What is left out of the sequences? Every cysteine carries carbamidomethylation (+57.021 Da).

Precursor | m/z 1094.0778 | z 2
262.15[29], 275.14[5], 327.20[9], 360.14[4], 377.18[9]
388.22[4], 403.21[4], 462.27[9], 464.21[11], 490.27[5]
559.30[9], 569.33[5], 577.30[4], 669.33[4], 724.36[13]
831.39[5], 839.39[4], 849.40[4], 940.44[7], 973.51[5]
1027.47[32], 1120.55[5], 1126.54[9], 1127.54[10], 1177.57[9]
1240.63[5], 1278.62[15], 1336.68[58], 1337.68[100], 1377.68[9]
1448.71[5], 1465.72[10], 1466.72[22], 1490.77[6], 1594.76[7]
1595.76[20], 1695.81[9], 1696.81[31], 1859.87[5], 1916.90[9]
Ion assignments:
- y3, 403.21
- y5, 559.30
- y19²⁺, 973.51
- y10, 1120.55
- y11, 1177.57
- y12, 1278.62
- y13, 1377.68
- y14, 1490.77
Call: QLPSGTLLVTGPYSVN[Deamidated]GVPMR
ID confidence: 85%
Formula: C97H159N25O30S
Precursor mass error: +0.2 ppm
Matched intensity: 12%
Bonds covered: 8 of 20
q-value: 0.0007
Protein: 60S ribosomal protein L6 (Esi_0055_0025, D7G468)
Residues: 61-81
Measured neutral mass: 2186.141 Da
Order not shown by the fragments: Q1-L2, P3-L7, P12-N16, G17-V18, P19-R21

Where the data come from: Derived from Ectocarpus siliculosus. Recorded for this sample: strain: Ec32; material: histones from isolated nuclei; extract: acid-extracted histones, SDS-PAGE gel band, protease digest. Cleaved with trypsin. Measured on Q Exactive HF-X (HCD).